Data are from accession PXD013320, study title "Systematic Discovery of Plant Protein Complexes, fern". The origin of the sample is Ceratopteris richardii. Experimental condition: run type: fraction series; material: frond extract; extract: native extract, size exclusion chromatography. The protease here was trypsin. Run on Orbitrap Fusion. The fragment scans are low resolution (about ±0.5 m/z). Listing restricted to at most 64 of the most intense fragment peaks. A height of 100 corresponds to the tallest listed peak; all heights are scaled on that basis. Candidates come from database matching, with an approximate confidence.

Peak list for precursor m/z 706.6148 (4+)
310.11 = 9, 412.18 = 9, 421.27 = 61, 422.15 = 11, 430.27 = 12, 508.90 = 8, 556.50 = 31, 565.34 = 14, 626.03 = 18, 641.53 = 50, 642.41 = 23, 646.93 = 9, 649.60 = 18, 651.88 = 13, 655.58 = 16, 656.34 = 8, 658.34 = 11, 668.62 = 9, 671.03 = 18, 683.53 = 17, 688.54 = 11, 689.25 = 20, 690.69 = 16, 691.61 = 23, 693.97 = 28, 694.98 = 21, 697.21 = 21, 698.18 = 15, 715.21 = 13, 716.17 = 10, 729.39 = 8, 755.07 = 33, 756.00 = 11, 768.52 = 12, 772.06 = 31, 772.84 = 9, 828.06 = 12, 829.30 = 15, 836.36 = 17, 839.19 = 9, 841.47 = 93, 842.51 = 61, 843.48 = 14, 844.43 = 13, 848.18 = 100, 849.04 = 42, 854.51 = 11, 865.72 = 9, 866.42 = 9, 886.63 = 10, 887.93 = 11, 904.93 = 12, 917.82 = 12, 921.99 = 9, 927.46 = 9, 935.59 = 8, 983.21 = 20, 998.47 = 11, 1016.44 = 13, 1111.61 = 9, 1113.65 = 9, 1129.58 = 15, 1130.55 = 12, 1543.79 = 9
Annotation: 841.47 (y7) | 421.27 (y7^2) | 641.53 (y11^2) | 755.07 (y13^2) | 848.18 (y14^2) | 904.93 (y15^2) | 430.27 (b5) | 715.21 (b8) | 1016.44 (b11) | 1129.58 (b12) | 658.34 (b13^2) | 772.06 (b15^2) | 935.59 (b18^2) | 412.18 (b5-H2O) | 998.47 (b11-H2O) | 1111.61 (b12-H2O) | 983.21 (b19-H2O^2) | 842.51 (y7 M+1) | 1130.55 (b12 M+1)
Rank 1: GADSVEGVEATLWQVPETLPEQVLQK
Conf.: highly likely
Mods: none
Elemental formula: C125H199N31O43
Mass error: -1.3 ppm
Share of listed intensity explained: 47%
Bonds covered: 8 of 25
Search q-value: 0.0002
Protein: NAD(P)H dehydrogenase (quinone) (KP509_35G040600, A0A8T2QGB4)
Organism: Ceratopteris richardii
Neutral mass: 2822.430 Da